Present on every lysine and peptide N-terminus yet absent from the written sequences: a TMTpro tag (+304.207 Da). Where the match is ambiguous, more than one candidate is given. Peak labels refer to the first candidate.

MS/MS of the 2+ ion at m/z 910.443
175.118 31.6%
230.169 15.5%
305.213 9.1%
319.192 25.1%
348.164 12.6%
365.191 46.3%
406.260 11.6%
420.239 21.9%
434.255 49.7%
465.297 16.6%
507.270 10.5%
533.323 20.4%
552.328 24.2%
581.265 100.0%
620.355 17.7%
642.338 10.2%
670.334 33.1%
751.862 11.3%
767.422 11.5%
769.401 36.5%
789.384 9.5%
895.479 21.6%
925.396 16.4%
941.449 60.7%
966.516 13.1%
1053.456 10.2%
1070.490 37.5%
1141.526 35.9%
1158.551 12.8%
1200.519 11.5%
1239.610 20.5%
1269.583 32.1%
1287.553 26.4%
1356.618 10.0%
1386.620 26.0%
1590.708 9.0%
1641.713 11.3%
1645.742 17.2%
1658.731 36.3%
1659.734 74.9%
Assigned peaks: 581.265 is y4, 434.255 is b1, 365.191 is y2, 175.118 is y1, 1287.553 is y11, 1386.620 is y12, 895.479 is b5, 1239.610 is b9, 533.323 is b2, 620.355 is b3, 925.396 is y8, 966.516 is b6, 348.164 is y2-NH3, 406.260 is a1, 767.422 is b4, 1200.519 is y10, 1053.456 is y9, 305.213 is intact tag
Ranking:
* EVSFQATGDSEW[Trp->Kynurenin]R (confidence 0.90)
Modified residues: oxidation to kynurenine on W12
Bond coverage: 9 of 12
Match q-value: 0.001
From protein: Complement component 1 Q subcomponent-binding protein, mitochondrial (C1qbp, O35658)
Neutral mass: 1818.871 Da

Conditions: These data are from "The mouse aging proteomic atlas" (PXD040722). Sampled organism(s): Mus musculus. Sample conditions: strain: C57BL/6J; genotype: wild type; mixed in run: ages 6, 15, 24 and 30 months. Protein digestion was performed with trypsin. Instrument of acquisition: Orbitrap Fusion Lumos.